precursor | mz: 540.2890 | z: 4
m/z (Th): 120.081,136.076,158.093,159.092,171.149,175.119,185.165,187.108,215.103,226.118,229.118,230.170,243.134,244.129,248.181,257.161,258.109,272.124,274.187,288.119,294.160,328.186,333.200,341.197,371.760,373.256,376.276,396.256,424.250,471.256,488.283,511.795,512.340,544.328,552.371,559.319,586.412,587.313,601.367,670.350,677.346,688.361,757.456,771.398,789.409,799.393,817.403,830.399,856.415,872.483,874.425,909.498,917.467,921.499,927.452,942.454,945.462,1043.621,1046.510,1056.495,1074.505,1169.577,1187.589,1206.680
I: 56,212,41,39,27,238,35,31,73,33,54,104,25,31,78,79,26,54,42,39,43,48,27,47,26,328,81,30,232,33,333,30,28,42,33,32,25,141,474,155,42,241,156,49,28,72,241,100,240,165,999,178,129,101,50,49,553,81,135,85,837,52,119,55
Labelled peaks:
y1 +R 175.12
y2 +V 274.19
y3 +V 373.26
y4 +D 488.28
y5 +L 601.37
y7 +GV 757.46
y8 +D 872.48
b2 +[TMT6plex]-GH 424.25
b3 +Y 587.31
b3 2+ 294.16
b4 +T 688.36
b5 +E 817.40
b6 +G 874.43
b7 +A 945.46
b8 +E 1074.51
b9 +L 1187.59
y1-NH3 158.09
y2-NH3 257.16
y4-NH3 471.26
b4-H2O 670.35
b5-H2O 799.39
b6-H2O 856.42
b7-H2O 927.45
b8-H2O 1056.50
b9-H2O 1169.58
a2 396.26
a3 559.32
a5 789.41
a7 917.47
a8 1046.51
int(VD-CO) 187.11
int(VD) 215.10
int(LD) 229.12
int(EL) 243.13
int(EGA) 258.11
int(VDG) 272.12
int(TEG) 288.12
int(LVD) 328.19
imm(Y) 136.08
tag ion 230.17
Potential peptides:
  [TMT6plex]-GHYTEGAELVDGVLDVVR | 99%
PTMs: a TMT 6/10/11-plex tag on the N-terminus | Calculated monoisotopic mass: 2157.1269 Da | Explained intensity: 84% | Bonds covered: 15 of 17 | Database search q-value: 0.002

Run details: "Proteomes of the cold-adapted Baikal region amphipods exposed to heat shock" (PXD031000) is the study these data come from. Sample details: organism: Eulimnogammarus verrucosus; material: whole body; mixed conditions: heat shock (24.6 °C, 24 h), control 6 °C before and after exposition, pooled reference. The sample was digested using trypsin. Acquisition was done on Q Exactive. The peak lists were processed by MaxQuant, which moves fragments of known charge to their 1+ m/z.